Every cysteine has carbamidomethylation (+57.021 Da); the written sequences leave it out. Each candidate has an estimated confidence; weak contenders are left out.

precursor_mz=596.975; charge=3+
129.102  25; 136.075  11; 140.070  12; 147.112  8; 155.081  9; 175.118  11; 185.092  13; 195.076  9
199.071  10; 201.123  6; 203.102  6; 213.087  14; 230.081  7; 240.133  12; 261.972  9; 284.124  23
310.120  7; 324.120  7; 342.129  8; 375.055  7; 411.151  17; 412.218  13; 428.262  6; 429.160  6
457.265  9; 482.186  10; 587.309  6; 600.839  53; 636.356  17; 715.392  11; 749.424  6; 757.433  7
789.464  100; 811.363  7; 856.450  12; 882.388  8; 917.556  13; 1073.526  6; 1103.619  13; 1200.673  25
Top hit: ETESAAPGEKPTFLGVR
ID confidence: 0.90
Modified residues: none | Formula: C78H125N21O27 | Matched intensity: 60% | Bond coverage: 7 of 16 | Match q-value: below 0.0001
Labelled peaks: 175.118 (y1); 789.464 (y7); 917.556 (y8); 1103.619 (y10); 1200.673 (y11); 600.839 (y11++); 636.356 (y12++); 715.392 (y14++); 213.087 (b2-H2O); 342.129 (b3-H2O); 429.160 (b4-H2O); 203.102 (a2); 155.081 (internal-PG); 240.133 (internal-AAP); 284.124 (internal-PGE); 412.218 (internal-PGEK)

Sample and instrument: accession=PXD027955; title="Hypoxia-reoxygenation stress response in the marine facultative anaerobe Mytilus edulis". The sample originates from Mytilus edulis. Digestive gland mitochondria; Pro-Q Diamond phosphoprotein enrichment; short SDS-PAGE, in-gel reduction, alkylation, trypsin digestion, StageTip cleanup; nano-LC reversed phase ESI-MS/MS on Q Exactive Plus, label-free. For digestion, trypsin was used.